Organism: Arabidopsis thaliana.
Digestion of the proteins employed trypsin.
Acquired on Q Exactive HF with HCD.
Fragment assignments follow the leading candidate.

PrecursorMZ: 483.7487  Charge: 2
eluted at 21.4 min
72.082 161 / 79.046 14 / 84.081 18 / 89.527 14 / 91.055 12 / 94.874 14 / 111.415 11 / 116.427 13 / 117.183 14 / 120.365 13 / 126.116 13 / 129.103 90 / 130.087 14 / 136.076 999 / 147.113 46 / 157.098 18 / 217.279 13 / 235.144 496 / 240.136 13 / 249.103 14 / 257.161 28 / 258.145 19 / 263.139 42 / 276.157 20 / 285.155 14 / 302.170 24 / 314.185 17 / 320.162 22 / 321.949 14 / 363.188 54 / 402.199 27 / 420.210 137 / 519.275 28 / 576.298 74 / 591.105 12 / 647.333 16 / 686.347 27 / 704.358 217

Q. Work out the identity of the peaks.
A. 147.113 y1 | 276.157 y2 | 363.188 y3 | 420.210 y4 | 519.275 y5 | 576.298 y6 | 647.333 y7 | 704.358 y8 | 263.139 b2 | 320.162 b3 | 129.103 y1-H2O | 130.087 y1-NH3 | 258.145 y2-H2O | 402.199 y4-H2O | 686.347 y8-H2O | 235.144 a2 | 157.098 internal VG | 285.155 internal VGAG | 72.082 imm(V) | 84.081 imm(K-NH3) | 136.076 imm(Y)

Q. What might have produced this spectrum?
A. YVGAGVGSEK
Chance of being right: 99%
Lower-ranked matches: -

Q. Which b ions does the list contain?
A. b2 and b3.

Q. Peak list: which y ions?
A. y1, y2, y3, y4, y5, y6, y7 and y8.

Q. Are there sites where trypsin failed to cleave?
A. Zero.

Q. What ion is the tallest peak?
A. The signal at m/z 136.076 corresponds to imm(Y), namely the immonium ion of tyrosine.